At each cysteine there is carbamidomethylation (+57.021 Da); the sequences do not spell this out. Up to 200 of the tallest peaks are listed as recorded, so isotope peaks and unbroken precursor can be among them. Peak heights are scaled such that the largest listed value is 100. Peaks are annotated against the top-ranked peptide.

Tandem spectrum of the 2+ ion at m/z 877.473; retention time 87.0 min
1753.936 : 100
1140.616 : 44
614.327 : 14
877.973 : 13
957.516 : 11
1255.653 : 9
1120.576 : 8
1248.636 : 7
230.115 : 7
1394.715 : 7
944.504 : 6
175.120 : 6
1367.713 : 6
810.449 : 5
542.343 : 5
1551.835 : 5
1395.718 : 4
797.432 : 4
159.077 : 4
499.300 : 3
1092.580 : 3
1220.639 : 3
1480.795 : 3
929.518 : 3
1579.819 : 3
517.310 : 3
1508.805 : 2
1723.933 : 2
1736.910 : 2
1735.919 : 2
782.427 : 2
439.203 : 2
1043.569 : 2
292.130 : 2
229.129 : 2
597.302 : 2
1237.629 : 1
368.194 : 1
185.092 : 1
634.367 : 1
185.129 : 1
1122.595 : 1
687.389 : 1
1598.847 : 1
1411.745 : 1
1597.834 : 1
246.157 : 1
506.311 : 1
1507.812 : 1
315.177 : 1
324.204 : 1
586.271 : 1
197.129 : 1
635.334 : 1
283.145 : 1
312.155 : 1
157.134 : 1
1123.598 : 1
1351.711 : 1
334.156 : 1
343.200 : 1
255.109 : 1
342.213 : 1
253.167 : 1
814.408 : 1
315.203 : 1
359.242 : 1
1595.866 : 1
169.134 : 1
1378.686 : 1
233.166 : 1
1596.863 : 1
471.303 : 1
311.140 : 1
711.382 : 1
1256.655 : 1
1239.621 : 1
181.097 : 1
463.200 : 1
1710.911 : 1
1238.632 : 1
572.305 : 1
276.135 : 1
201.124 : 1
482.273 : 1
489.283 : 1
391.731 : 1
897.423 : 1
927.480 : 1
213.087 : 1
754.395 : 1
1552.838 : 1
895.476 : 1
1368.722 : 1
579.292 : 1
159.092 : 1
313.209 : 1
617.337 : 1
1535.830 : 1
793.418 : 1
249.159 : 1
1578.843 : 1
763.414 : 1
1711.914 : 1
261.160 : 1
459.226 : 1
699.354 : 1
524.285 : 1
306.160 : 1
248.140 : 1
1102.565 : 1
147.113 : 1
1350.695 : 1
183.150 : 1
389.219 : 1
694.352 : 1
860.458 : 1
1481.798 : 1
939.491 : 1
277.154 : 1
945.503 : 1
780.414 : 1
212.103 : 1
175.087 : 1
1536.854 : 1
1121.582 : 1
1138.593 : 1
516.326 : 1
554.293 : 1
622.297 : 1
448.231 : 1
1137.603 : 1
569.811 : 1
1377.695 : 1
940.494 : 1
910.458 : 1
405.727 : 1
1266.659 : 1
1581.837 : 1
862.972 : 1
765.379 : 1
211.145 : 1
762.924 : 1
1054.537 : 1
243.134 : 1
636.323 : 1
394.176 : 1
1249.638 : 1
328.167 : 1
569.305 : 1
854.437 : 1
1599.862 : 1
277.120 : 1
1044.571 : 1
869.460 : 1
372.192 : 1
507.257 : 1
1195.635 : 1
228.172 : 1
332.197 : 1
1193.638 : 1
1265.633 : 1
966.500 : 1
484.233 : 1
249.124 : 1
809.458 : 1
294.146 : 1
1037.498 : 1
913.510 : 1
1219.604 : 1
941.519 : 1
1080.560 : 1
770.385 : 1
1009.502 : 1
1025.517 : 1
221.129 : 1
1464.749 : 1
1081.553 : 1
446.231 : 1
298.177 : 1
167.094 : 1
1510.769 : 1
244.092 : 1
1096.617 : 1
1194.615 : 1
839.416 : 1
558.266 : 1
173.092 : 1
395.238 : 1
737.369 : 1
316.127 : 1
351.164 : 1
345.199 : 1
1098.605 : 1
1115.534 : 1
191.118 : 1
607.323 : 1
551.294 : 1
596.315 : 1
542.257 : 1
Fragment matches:
ion	m/z
y1 +R	175.120
y2 +A	246.157
y3 +I	359.242
y4 +F	506.311
y5 +Q	634.367
y6 +Y	797.432
y7 +F	944.504
y8 +V	1043.569
y9 +P	1140.616
y10 +D	1255.653
y11 +R	1411.745
y12 2+ +L	762.924
y13 +A	1595.866
b2 +SA	159.077
b3 +A	230.115
b4 +L	343.200
b5 +R	499.300
b6 +D	614.327
b7 +P	711.382
b8 +V	810.449
b8 2+	405.727
b9 +F	957.516
b10 +Y	1120.576
b11 +Q	1248.636
b13 +FI	1508.805
b14 +A	1579.819
y2-NH3	229.129
y3-NH3	342.213
y4-NH3	489.283
y5-NH3	617.337
y6-NH3	780.414
y7-NH3	927.480
y10-H2O	1237.629
y11-NH3	1394.715
y12-NH3	1507.812
y13-NH3	1578.843
b3-H2O	212.103
b5-NH3	482.273
b6-H2O	596.315
b6-NH3	597.302
b7-NH3	694.352
b8-NH3	793.418
b10-H2O	1102.565
b12-H2O	1377.695
b12-NH3	1378.686
a4	315.203
a5	471.303
a9	929.518
a10	1092.580
a11	1220.639
a13	1480.795
a14	1551.835
precursor	1753.936
AL-CO internal	157.134
PV-CO internal	169.134
DP-CO internal	185.092
AL internal	185.129
PV internal	197.129
DP internal	213.087
FI-CO internal	233.166
QF-CO internal	248.140
FI internal	261.160
QF internal	276.135
FY-CO internal	283.145
YQ internal	292.130
FY internal	311.140
DPV internal	312.155
FIA internal	332.197
QFI internal	389.219
DPVF internal	459.226
FYQF internal	586.271
y7 13C	945.503
y8 13C	1044.571
b10 13C	1121.582
y10-H2O 13C	1238.632
b11 13C	1249.638
y10 13C	1256.655
y11-NH3 13C	1395.718
a13 13C	1481.798
a14 13C	1552.838
y13 13C	1596.863
Assignment: SAALRDPVFYQFIAR
Confidence: confident, 99%
PTMs: none
Formula: C82H124N22O21
Monoisotopic mass: 1752.9311 Da
Cleavages seen: 13 of 14
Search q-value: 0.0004
Precursor neutral mass: 1752.931 Da
Residues whose order the peaks leave open: S1-A2

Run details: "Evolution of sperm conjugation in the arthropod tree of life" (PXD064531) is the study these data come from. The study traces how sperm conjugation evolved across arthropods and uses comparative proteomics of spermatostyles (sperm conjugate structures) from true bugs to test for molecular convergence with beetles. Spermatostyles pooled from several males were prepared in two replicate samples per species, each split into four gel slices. The sample: organism: Cuerna striata; material: spermatostyles (pooled from several males); extract: SDS-PAGE gel slice, in-gel tryptic digest; fraction: gel slice 3. The proteins were cleaved with trypsin. Instrument = Orbitrap Fusion Lumos.